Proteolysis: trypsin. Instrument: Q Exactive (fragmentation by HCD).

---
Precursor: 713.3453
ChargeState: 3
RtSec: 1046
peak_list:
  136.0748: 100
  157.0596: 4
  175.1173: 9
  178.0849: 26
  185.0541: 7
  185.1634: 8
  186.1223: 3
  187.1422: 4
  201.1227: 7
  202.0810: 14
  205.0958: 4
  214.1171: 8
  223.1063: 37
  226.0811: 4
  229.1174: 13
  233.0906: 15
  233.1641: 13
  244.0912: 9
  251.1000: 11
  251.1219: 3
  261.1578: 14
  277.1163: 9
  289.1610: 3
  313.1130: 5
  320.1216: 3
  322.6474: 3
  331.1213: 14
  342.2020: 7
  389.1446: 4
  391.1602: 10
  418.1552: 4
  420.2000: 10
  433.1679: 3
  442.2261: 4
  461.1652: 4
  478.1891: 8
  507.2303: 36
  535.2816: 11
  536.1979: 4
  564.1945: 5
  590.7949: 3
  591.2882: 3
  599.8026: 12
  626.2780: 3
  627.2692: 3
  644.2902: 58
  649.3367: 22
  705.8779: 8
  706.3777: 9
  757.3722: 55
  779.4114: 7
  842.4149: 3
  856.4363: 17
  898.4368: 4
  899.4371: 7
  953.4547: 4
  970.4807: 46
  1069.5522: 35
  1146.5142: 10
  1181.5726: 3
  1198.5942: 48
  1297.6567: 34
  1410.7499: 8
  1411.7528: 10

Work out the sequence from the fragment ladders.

The precursor ion (m/z 713.3453, charge 3+) has a neutral mass of 2137.014 Da.

Starting from water plus a proton (19.018), the y series reads from the C-terminus:
y1 175.1173: +156.0995 = R
y2 289.1610: +114.0437 = N
y3 420.2000: +131.0390 = M
y4 507.2303: +87.0303 = S
y5 644.2902: +137.0599 = H
y6 757.3722: +113.0820 = L/I
y7 856.4363: +99.0641 = V
y8 970.4807: +114.0444 = N
y9 1069.5522: +99.0715 = V
y10 1198.5942: +129.0420 = E
y11 1297.6567: +99.0625 = V
y12 1410.7499: +113.0932 = L/I
Going from the last y ion to the whole peptide (MH+): 727.27 = residues left unassigned

What the steps support is [727.27]LVEVNVLHSMNR; they leave the rest open. L stands for leucine or isoleucine, which have the same mass.

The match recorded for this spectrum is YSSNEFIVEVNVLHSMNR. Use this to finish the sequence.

YSSNEF weighs 727.281, for the gap of 727.27.
The peptide's calculated mass is 2137.026 Da.

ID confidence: confident
Labelled peaks: {"175.1173": "y1 +R", "289.1610": "y2 +N", "420.2000": "y3 +M", "507.2303": "y4 +S", "644.2902": "y5 +H", "322.6474": "y5 2+", "757.3722": "y6 +L", "856.4363": "y7 +V", "970.4807": "y8 +N", "1069.5522": "y9 +V", "535.2816": "y9 2+", "1198.5942": "y10 +E", "599.8026": "y10 2+", "1297.6567": "y11 +V", "649.3367": "y11 2+", "1410.7499": "y12 +I", "705.8779": "y12 2+", "779.4114": "y13 2+ +F", "251.1000": "b2 +YS", "626.2780": "y5-H2O", "627.2692": "y5-NH3", "953.4547": "y8-NH3", "1181.5726": "y10-NH3", "590.7949": "y10-H2O 2+", "591.2882": "y10-NH3 2+", "233.0906": "b2-H2O", "320.1216": "b3-H2O", "564.1945": "b5-NH3", "223.1063": "a2", "186.1223": "internal-VN-CO", "201.1227": "internal-VE-CO", "202.0810": "internal-SN", "214.1171": "internal-VN", "226.0811": "internal-NE-H2O", "229.1174": "internal-VE", "233.1641": "internal-FI-CO", "244.0912": "internal-NE", "261.1578": "internal-FI", "277.1163": "internal-EF", "313.1130": "internal-SNE-H2O", "331.1213": "internal-SNE", "342.2020": "internal-IVE", "391.1602": "internal-NEF", "418.1552": "internal-SSNE", "442.2261": "internal-VEVN", "478.1891": "internal-SNEF", "136.0748": "immonium Y", "706.3777": "y12 2+ iso1", "1411.7528": "y12 iso1"}